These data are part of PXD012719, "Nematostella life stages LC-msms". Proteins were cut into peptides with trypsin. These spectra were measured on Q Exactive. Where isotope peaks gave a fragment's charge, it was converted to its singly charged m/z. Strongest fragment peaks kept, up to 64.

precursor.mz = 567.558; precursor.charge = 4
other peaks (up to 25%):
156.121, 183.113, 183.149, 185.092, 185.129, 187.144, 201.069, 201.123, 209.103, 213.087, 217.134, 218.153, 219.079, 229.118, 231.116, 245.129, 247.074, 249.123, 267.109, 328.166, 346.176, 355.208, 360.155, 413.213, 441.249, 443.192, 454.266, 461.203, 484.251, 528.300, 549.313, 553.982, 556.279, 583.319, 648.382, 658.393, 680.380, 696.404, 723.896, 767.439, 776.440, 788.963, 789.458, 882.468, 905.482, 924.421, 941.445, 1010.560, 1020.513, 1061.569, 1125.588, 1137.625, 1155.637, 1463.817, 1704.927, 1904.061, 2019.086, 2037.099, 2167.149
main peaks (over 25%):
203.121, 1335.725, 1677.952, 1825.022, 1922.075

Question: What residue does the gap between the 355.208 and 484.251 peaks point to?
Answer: With a residue mass of 129.043, glutamate (E) matches the gap of 129.043.

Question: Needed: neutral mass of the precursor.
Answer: Multiplying (m/z − 1.00728) by 4 gives a neutral mass of 2266.203 Da.

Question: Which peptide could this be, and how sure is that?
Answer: VMDPFTIKPLDKDAIVEHAK
Estimated confidence: 99%

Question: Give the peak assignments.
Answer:
m/z 185.092: DP-CO internal
m/z 185.129: AI internal
m/z 201.123: y(2)-NH3
m/z 203.121: a(2)
m/z 209.103: HA internal
m/z 213.087: DP internal
m/z 217.134: PF-CO internal
m/z 218.153: y(2)
m/z 219.079: MD-CO internal
m/z 229.118: LD internal
m/z 231.116: b(2)
m/z 245.129: PF internal
m/z 247.074: MD internal
m/z 249.123: FT internal
m/z 267.109: EH internal
m/z 328.166: PFT-H2O internal
m/z 346.176: PFT internal
m/z 355.208: y(3)
m/z 360.155: DPF internal
m/z 443.192: b(4)
m/z 454.266: KPLD internal
m/z 461.203: DPFT internal
m/z 484.251: y(4)
m/z 583.319: y(5)
m/z 696.404: y(6)
m/z 723.896: y(13)-NH3(2+)
m/z 767.439: y(7)
m/z 788.963: y(14)(2+)
m/z 789.458: y(14)(2+)+i
m/z 882.468: y(8)
m/z 1010.560: y(9)
m/z 1125.588: y(10)
m/z 1335.725: y(12)
m/z 1463.817: y(13)
m/z 1677.952: y(15)
m/z 1825.022: y(16)
m/z 1904.061: y(17)-H2O
m/z 1922.075: y(17)
m/z 2019.086: y(18)-H2O
m/z 2037.099: y(18)

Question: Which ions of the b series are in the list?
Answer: b2 and b4.

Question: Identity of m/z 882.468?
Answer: The signal at m/z 882.468 corresponds to y(8), namely the last 8 residues (DAIVEHAK), charge 1+.

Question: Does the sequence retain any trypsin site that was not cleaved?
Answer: No cut occurred after K12, so the count is 1.